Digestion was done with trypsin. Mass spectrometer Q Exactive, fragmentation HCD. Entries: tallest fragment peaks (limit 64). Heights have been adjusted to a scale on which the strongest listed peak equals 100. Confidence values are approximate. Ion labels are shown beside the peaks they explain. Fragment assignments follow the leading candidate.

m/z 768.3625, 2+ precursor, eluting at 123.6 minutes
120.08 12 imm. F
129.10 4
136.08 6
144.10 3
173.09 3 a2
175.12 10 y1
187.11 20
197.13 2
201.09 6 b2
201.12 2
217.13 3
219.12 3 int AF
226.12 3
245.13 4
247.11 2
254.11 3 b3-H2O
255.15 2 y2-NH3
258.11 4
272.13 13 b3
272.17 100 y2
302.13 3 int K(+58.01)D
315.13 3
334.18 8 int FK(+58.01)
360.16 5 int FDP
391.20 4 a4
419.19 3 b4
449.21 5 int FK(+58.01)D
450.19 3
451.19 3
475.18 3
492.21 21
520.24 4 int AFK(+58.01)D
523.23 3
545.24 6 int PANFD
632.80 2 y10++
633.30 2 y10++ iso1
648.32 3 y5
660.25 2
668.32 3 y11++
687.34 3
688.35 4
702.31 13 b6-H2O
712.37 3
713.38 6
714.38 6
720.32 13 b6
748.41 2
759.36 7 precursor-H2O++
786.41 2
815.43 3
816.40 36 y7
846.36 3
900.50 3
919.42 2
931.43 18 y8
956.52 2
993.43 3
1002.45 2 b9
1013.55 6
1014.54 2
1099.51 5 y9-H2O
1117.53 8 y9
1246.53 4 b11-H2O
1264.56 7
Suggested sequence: EAAFK(+58.01)DPANFDPR
Assignment confidence: likely
Precursor neutral mass: 1534.710 Da